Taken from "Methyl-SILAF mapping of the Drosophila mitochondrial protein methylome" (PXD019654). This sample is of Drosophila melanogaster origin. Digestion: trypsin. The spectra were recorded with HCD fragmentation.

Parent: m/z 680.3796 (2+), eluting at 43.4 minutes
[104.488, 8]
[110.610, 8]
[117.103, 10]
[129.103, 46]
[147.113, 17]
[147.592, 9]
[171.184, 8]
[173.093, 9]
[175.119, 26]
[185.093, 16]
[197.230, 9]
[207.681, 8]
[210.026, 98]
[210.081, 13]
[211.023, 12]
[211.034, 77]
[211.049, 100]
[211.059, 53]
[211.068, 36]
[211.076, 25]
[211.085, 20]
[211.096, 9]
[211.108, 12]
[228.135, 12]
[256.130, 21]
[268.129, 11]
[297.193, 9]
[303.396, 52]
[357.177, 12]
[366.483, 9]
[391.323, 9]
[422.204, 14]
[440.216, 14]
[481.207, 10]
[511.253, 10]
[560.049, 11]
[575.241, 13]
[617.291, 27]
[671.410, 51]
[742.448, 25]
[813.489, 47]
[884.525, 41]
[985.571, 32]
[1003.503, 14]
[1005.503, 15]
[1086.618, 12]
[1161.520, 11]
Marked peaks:
- y1-18, 129.103
- y1, 147.113
- b2, 173.093
- b3-18, 256.130
- int PAK, 297.193
- b4-18, 357.177
- y6, 671.410
- y7, 742.448
- y8, 813.489
- y9, 884.525
- y10, 985.571
- y11, 1086.618
ID: ATTTTAAAPAKVEK
Assignment confidence: 99%
Monoisotopic mass: 1358.7405 Da
Precursor mass error: +3.0 ppm
Matched intensity: 29%
Cleavages seen: 8 of 13
Protein: Single-stranded DNA-binding protein, mitochondrial (mtSSB, P54622)
Protein's organism: Drosophila melanogaster
Measured neutral mass: 1358.745 Da
Cleavage: one end was not made by the enzyme
Order not shown by the fragments: A1-T2, P9-E13